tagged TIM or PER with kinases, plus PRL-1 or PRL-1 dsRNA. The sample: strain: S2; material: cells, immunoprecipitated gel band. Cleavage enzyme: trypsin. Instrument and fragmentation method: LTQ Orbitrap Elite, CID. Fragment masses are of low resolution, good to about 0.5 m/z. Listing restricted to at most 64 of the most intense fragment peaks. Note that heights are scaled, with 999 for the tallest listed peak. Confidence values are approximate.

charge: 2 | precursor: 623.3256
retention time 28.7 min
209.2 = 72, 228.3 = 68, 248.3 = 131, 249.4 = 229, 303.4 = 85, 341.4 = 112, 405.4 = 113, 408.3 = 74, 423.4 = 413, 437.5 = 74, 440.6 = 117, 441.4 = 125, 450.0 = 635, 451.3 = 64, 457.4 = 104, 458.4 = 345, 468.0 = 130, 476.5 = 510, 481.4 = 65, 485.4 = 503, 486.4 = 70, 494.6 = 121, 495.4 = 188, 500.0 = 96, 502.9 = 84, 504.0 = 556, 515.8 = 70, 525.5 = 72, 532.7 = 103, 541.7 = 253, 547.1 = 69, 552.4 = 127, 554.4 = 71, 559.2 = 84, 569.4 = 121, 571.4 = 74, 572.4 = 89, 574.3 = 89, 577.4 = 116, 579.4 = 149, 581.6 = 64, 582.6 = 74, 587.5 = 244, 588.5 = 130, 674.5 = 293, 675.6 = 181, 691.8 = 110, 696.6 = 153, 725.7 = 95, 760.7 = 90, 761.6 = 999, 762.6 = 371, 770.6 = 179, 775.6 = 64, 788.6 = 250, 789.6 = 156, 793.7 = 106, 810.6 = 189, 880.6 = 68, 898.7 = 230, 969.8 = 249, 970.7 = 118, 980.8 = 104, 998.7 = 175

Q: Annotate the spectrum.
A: 248.3: y2, 458.4: y4, 587.5: y5, 674.5: y6, 761.6: y7, 898.7: y8, 450.0: y8²⁺, 969.8: y9, 485.4: b4, 572.4: b5, 788.6: b7, 998.7: b9, 500.0: b9²⁺, 880.6: y8-H2O, 476.5: y9-H2O²⁺, 554.4: b5-H2O, 249.4: a2, 457.4: a4, 486.4: b4 M+1, 762.6: y7 M+1, 789.6: b7 M+1, 970.7: y9 M+1

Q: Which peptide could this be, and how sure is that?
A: YLAHSSEPITK
Confidence: 99%